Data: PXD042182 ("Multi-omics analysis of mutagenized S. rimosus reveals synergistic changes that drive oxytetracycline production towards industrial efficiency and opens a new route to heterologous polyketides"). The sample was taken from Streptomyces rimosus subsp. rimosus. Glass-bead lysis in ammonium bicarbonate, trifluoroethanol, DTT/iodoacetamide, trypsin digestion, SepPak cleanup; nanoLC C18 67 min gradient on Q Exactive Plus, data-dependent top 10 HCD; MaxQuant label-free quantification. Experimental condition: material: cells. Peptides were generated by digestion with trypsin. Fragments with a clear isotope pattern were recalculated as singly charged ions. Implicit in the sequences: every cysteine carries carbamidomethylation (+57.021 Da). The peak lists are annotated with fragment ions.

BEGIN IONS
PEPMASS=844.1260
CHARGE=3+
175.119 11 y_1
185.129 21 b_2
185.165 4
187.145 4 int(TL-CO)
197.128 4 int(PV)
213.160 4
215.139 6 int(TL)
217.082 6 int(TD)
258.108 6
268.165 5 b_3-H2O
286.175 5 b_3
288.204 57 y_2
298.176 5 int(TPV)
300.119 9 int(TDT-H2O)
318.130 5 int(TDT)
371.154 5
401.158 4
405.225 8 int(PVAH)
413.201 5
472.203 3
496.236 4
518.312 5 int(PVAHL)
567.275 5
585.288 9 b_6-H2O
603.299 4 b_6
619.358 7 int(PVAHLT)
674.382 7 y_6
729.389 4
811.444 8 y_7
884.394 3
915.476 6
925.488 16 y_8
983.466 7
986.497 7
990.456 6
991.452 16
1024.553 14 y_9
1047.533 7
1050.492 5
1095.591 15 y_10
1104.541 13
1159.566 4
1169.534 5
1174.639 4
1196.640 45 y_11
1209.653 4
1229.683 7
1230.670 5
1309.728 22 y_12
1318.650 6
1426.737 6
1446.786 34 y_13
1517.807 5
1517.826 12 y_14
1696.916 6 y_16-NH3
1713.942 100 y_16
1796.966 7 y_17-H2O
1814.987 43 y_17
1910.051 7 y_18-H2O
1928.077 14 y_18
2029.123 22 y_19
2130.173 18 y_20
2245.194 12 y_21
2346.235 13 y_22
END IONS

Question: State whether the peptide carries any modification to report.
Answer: Negative.

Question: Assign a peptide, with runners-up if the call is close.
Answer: IATDTTLTPVAHLTAVNHSLADLR
Assignment confidence: 99%
Runners-up: none

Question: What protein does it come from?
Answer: Methylenetetrahydrofolate reductase (metF, A0ABY3Z870), residues 79 to 102.

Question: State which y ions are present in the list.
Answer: y1, y2, y6, y7, y8, y9, y10, y11, y12, y13, y14, y16, y17, y18, y19, y20, y21 and y22.

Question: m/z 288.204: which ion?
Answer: It is y_2 at m/z 288.204: the last 2 residues (LR), charge 1+.